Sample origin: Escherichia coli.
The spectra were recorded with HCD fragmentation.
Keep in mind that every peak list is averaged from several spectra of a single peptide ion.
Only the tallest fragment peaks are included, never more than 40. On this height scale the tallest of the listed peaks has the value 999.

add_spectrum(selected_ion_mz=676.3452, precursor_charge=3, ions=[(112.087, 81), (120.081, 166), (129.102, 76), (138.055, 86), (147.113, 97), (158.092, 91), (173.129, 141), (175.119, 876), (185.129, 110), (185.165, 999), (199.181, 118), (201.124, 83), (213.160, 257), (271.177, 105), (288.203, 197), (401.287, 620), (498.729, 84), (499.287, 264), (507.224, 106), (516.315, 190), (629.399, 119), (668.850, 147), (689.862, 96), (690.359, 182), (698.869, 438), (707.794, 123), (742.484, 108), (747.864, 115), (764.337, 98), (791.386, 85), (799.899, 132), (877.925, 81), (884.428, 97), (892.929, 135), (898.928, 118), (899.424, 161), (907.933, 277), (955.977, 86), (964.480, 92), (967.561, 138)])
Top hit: VLSESDFQVNQLLDILR with a potassium ion in place of a proton (+37.956 Da); the site is not settled
ID confidence: 0.99
Species: Escherichia coli
Fragment annotation:
y1 175.119
y2 288.203
y3 401.287
y4 516.315
y5 629.399
y6 742.484
y13 2+ 799.899
y15 2+ 907.933
y16 2+ 964.480
b2 213.160
y1-NH3 158.092
y2-NH3 271.177
y4-NH3 499.287
y8-NH3 967.561
y13-NH3 2+ 791.386
y15-H2O 2+ 898.928
y15-NH3 2+ 899.424
y16-NH3 2+ 955.977
a2 185.165
internal LS-CO 173.129
internal LS 201.124
immonium R-NH3 112.087
immonium F 120.081